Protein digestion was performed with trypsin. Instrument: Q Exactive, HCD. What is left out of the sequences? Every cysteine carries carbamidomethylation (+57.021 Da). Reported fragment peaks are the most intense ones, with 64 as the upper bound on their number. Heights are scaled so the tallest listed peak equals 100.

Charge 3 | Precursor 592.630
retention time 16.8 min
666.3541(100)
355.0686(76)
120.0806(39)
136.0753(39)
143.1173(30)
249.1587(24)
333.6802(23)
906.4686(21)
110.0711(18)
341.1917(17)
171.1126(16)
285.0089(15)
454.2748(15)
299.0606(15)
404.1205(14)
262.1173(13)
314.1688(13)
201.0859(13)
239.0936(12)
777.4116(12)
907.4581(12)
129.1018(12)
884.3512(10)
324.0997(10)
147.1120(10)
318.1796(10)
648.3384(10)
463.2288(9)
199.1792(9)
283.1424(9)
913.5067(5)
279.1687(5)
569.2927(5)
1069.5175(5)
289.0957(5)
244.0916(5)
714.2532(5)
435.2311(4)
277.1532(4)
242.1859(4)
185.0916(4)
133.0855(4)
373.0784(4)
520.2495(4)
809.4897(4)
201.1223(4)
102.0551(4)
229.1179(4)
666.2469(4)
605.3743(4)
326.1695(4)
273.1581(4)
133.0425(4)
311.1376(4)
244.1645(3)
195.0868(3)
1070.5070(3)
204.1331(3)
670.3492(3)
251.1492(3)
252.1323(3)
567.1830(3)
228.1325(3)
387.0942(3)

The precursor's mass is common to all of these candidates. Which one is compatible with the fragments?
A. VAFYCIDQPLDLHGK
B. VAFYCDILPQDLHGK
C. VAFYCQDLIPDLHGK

C, which is VAFYCQDLIPDLHGK. Ion matches (b and y): 6 for A, 6 for B and 9 for C.

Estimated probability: 99%
Peak annotations: [(147.1120, "y1"), (204.1331, "y2"), (341.1917, "y3"), (454.2748, "y4"), (666.3541, "y6"), (333.6802, "y6++"), (171.1126, "b2"), (318.1796, "b3"), (884.3512, "b7"), (129.1018, "y1-H2O"), (648.3384, "y6-H2O"), (463.2288, "b4-H2O"), (143.1173, "a2"), (195.0868, "internal HG"), (201.1223, "internal DL-CO"), (229.1179, "internal DL"), (244.0916, "internal QD"), (251.1492, "internal LH"), (283.1424, "internal FY-CO"), (289.0957, "internal CQ"), (311.1376, "internal FY"), (324.0997, "internal YC"), (326.1695, "internal IPD"), (404.1205, "internal CQD"), (520.2495, "internal PDLHG"), (567.1830, "internal YCQD"), (110.0711, "imm. H"), (120.0806, "imm. F"), (133.0425, "imm. C(cam)"), (136.0753, "imm. Y")]